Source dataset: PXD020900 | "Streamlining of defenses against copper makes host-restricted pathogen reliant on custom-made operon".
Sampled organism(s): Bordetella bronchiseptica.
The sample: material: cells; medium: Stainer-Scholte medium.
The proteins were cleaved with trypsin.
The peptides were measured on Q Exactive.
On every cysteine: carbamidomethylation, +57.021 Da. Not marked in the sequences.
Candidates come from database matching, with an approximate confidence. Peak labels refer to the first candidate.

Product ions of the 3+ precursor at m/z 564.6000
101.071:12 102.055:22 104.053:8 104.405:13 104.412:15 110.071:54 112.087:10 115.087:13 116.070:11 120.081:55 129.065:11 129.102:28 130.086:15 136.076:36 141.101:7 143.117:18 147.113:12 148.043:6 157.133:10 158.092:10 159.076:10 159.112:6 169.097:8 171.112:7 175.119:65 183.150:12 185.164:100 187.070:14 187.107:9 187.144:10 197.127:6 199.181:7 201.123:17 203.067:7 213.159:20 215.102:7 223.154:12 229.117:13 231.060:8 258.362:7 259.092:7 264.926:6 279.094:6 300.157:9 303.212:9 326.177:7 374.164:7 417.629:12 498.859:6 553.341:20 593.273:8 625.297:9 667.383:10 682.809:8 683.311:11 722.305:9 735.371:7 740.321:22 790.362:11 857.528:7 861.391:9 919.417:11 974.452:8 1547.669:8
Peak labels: 175.119 [y(1) +R], 593.273 [y(5)], 722.305 [y(6) +E], 625.297 [y(10)^2+], 682.809 [y(11)^2+ +D], 740.321 [y(12)^2+ +D], 213.159 [b(2) +LV], 158.092 [y(1)-NH3], 374.164 [y(3)-NH3], 861.391 [y(7)-NH3], 185.164 [a(2)], 102.055 [imm(E)], 104.053 [imm(M)], 112.087 [imm(R-NH3)], 683.311 [y(11)^2+ M+1]
Peptide call: LVDDEELREAMSER (confidence 0.90)
Matched intensity: 34%
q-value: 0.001
Protein match: DNA topoisomerase (topB_1, A0ABR4RIT1)
Species: Bordetella bronchiseptica
Observed mass: 1690.778 Da
Residues the ladder does not order: L1-V2, E5-R8, A10-E13